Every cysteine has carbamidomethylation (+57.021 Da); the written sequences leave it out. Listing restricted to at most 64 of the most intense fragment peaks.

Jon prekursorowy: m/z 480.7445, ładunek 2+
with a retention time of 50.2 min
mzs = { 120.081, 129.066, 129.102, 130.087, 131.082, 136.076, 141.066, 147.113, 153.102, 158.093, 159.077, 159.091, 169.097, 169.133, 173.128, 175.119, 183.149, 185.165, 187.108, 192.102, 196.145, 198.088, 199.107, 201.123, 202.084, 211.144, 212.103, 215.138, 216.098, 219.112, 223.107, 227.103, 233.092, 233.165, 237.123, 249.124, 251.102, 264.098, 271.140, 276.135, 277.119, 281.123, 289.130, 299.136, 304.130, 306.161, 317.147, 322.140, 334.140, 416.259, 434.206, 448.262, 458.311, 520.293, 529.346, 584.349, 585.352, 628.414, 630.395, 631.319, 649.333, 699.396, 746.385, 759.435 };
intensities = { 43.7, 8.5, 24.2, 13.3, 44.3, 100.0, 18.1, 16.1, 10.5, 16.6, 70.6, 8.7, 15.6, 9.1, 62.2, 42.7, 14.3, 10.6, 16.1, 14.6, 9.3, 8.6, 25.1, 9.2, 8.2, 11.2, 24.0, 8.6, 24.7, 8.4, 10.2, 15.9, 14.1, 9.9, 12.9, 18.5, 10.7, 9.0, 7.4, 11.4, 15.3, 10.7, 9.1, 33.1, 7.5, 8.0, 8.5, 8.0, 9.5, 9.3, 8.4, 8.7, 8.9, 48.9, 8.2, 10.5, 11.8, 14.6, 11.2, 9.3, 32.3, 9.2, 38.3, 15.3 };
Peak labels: 175.12: y1 +R, 306.16: y2 +M, 520.29: y4 +TL, 649.33: y5 +E, 746.39: y6 +P, 158.09: y1-NH3, 289.13: y2-NH3, 631.32: y5-H2O, 187.11: a2
Best hit: VDPETLMR
Confidence: 99%
Modified residues: none
Monoisotopic mass: 959.4746 Da
Mass error: -0.2 ppm
Matched intensity: 19%
Bond coverage: 5 of 7
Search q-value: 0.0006
Protein match: Aspartate--ammonia ligase (asnA, B4F0D5)
Measured neutral mass: 959.474 Da
Residues whose order the peaks leave open: V1-D2, T5-L6

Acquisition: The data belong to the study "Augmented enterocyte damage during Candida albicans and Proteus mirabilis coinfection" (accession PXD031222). Species in the dataset: Candida albicans and Proteus mirabilis HI4320. Recorded for this sample: strain: HI4320; medium: KBM cell culture medium; treatment: none (unconditioned medium); time: 5 h. The peptides result from digestion with trypsin. Recorded on Q Exactive HF.